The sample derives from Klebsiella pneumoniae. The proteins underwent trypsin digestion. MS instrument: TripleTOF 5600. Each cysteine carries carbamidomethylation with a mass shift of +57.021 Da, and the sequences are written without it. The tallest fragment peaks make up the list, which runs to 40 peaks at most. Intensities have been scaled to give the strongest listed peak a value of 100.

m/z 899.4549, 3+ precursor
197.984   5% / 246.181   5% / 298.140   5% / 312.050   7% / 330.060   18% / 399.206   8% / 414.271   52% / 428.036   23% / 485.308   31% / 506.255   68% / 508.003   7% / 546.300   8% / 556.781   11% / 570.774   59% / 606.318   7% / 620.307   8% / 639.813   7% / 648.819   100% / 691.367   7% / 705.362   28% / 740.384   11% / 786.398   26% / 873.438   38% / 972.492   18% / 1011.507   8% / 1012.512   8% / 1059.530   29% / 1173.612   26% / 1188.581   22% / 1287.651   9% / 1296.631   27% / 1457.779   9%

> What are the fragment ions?
y2 at 246.181, y4 at 414.271, y5 at 485.308, y8 at 786.398, y9 at 873.438, y10 at 972.492, y11 at 1059.530, y12 at 1188.581, y13 at 1287.651, b4 at 546.300, b6 at 740.384, b7++ at 399.206, b9 at 1011.507, b9++ at 506.255, b10++ at 570.774, b11++ at 620.307, b12 at 1296.631, b12++ at 648.819, b13++ at 705.362, b12-H2O++ at 639.813, b9 isotope at 1012.512

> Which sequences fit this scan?
LRFEGHGVDEVGIVESVSGEDAPAVK 0.99

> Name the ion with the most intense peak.
That peak, m/z 648.819, is b12++: the first 12 residues (LRFEGHGVDEVG), charge 2+.

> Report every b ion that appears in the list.
b4, b6, b7, b9, b10, b11, b12 and b13.

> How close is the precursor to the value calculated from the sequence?
The m/z should be 899.4557 in theory, so the error is -0.9 ppm.